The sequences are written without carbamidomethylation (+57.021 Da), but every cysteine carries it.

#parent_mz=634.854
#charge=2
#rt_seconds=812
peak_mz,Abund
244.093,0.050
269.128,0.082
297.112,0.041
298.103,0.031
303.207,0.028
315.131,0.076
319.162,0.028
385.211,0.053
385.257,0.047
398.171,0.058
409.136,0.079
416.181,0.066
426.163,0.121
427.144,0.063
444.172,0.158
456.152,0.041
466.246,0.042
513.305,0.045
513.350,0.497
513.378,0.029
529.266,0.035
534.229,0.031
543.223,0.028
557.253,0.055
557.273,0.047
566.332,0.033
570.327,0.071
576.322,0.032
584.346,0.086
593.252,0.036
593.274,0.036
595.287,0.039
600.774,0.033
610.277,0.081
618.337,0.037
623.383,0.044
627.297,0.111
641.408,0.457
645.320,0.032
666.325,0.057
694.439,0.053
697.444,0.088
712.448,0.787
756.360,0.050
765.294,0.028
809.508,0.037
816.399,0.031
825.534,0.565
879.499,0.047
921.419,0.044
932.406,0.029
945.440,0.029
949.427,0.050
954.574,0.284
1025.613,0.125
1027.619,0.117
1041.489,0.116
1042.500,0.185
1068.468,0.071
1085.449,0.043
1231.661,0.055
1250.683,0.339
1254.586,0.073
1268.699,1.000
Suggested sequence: ENAELAQPLRK - secure
Share of listed intensity explained: 64%; Backbone bonds with an ion: 7 of 10; From protein: Afadin (Afdn, Q9QZQ1); Organism: Mus musculus; Residues the ladder does not order: P8-K11
Peaks accounted for: b_2 244.093, b_3-NH3 298.103, b_3 315.131, internal AELA 385.211, a_4 416.181, b_4-H2O 426.163, b_4-NH3 427.144, b_4 444.172, y_9^2 513.305, y_4 513.350, a_5 529.266, b_5 557.253, y_10^2 570.327, b_6-H2O 610.277, y_5 641.408, y_6 712.448, b_7 756.360, y_7 825.534, y_8 954.574, y_9 1025.613, parent 1268.699

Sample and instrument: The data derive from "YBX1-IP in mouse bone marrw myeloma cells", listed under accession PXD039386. The material is from Mus musculus. Conditions of this sample: material: bone marrow myeloma cells; treatment: immunoprecipitation with anti-YBX1 antibody; extract: YBX1 immunoprecipitate, in-gel trypsin digest. Proteins were digested with trypsin. The measurements used Q Exactive HF as the mass spectrometer and CID for fragmentation.